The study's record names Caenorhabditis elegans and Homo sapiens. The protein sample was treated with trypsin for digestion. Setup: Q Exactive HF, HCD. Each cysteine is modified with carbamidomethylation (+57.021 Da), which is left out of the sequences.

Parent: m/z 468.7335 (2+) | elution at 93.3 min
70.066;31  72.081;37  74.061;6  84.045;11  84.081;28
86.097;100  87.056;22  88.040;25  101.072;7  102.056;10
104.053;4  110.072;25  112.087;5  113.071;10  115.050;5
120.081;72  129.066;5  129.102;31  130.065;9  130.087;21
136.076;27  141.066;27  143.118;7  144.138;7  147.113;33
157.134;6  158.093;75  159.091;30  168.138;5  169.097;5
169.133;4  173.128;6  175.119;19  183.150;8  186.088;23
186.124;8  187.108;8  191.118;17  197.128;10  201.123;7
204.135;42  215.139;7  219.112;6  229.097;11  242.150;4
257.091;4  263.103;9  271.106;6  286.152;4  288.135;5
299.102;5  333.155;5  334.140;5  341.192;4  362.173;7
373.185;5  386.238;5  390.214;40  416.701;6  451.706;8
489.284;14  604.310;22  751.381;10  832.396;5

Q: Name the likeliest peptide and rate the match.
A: NAFDVWGK 0.99

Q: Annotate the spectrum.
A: {"72.081": "imm V", "84.081": "imm K-NH3", "87.056": "a1", "88.040": "imm D", "120.081": "imm F", "129.102": "y1-H2O", "130.087": "y1-NH3", "147.113": "y1", "158.093": "a2", "159.091": "imm W", "186.088": "b2", "186.124": "y2-H2O", "187.108": "y2-NH3", "191.118": "AF-CO internal", "204.135": "y2", "219.112": "AF internal", "263.103": "FD internal", "333.155": "b3", "334.140": "AFD internal", "362.173": "FDV internal", "373.185": "y3-NH3", "390.214": "y3", "489.284": "y4", "604.310": "y5", "751.381": "y6"}